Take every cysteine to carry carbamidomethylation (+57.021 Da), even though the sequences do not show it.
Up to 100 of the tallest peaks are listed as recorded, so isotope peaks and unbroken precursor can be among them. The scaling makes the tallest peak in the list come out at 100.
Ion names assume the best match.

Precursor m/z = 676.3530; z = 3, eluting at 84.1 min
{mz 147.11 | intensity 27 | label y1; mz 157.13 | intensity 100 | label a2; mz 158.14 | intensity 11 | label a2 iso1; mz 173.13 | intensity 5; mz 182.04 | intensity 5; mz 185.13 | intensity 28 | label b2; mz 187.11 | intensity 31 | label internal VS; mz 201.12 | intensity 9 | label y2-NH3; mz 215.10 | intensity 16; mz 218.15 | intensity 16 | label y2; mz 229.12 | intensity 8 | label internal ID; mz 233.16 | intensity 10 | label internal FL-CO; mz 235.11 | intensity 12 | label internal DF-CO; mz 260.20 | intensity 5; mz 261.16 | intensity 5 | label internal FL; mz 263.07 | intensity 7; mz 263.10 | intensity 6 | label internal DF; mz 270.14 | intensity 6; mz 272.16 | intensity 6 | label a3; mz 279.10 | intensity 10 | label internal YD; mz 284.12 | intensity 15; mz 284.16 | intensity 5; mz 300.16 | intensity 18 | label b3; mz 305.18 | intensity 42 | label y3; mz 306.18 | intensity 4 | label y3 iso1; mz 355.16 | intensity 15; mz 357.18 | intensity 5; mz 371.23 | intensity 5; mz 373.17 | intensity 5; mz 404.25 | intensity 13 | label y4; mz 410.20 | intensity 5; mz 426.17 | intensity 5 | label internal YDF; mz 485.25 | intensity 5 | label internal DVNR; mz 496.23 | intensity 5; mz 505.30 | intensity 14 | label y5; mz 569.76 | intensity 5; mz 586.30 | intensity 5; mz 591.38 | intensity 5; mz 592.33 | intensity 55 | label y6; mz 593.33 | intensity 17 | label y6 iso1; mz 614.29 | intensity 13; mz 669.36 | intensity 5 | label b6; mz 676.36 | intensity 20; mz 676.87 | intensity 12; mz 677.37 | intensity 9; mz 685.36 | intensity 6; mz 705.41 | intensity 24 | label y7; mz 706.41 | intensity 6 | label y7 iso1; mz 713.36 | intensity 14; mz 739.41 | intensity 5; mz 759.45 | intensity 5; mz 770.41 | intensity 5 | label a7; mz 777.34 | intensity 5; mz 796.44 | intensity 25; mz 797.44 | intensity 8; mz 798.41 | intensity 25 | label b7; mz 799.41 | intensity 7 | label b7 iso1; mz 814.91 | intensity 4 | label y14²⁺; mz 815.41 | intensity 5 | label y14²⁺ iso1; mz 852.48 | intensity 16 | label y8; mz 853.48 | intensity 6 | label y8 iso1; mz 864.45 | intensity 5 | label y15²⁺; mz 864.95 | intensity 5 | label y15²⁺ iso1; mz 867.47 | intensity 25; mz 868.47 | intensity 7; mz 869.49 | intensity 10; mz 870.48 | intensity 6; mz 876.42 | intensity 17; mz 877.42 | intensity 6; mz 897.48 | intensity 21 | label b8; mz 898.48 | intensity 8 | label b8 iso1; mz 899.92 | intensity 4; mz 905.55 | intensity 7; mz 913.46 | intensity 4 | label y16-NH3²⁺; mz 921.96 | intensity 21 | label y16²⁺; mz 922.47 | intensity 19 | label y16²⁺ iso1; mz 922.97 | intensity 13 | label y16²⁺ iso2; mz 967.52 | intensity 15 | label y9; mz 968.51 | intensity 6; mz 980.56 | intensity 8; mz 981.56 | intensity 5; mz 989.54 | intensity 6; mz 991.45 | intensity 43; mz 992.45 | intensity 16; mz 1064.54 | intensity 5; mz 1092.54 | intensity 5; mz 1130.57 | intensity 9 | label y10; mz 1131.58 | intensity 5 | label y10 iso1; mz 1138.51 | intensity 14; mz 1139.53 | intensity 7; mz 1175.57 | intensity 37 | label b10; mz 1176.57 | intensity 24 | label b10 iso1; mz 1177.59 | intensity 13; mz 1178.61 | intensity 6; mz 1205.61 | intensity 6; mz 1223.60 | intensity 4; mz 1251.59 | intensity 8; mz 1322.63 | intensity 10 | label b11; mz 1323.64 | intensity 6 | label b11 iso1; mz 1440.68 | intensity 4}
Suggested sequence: AIDVNREVYDFLSTVSAK - 99%
Modified residues: none
Monoisotopic mass: 2026.0371 Da
Share of listed intensity explained: 61%
Bond coverage: 15 of 17
Neutral mass: 2026.037 Da
Further peaks fit a co-eluting peptide: DVSALAGFGFQLK (2+), giving 215.10: b2, 260.20: y2, 373.17: b4, 739.41: y6, 796.44: y7, 867.47: y8, 980.56: y9

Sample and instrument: Source organism: Dreissena polymorpha. The digestion used trypsin. Recorded on Q Exactive HF.